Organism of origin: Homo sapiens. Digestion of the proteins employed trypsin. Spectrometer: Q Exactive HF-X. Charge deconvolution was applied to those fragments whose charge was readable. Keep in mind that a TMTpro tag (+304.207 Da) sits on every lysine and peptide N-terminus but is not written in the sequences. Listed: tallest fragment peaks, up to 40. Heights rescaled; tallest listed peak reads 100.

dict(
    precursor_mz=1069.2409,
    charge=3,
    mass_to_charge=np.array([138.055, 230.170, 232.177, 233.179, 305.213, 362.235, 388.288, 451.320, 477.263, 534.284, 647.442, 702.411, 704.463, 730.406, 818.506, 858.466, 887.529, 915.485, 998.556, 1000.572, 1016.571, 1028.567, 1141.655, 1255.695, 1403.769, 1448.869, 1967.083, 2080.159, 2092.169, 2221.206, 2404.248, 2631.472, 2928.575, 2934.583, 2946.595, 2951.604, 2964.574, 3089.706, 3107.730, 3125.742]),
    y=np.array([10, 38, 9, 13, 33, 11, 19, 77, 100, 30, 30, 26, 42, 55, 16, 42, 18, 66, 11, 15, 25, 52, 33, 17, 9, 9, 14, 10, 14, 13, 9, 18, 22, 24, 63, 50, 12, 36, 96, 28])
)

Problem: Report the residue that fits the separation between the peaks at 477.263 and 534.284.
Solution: Observed difference: 57.021. Matching residue: glycine (G). Residue mass: 57.021.

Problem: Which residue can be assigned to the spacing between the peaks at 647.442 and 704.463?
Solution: The match is glycine (G): gap 57.021, residue mass 57.021.

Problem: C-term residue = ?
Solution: That is lysine (K).

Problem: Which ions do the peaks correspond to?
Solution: 451.320 -> y1; 647.442 -> y3; 704.463 -> y4; 818.506 -> y5; 362.235 -> b1; 477.263 -> b2; 534.284 -> b3; 730.406 -> b5; 858.466 -> b6; 915.485 -> b7; 1028.567 -> b8; 1141.655 -> b9; 1255.695 -> b10; 2092.169 -> b14; 2221.206 -> b15; 887.529 -> y6-H3PO4; 1016.571 -> y7-H3PO4; 1448.869 -> y8-H3PO4; 1967.083 -> y12-H3PO4; 2080.159 -> y13-H3PO4; 2631.472 -> y19-H3PO4; 702.411 -> a5; 1000.572 -> a8; 305.213 -> whole tag

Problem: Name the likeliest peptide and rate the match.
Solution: GDGPVQGIINFEQKES(ph)NGPVK
Confidence in the match: 99%
Other candidates: none in contention

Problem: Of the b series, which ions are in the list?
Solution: b1, b2, b3, b5, b6, b7, b8, b9, b10, b14 and b15.

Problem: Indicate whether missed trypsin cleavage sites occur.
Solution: Uncut after K14; total 1.

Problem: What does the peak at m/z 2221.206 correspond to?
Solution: m/z 2221.206 is b15: the first 15 residues (GDGPVQGIINFEQKE), charge 1+.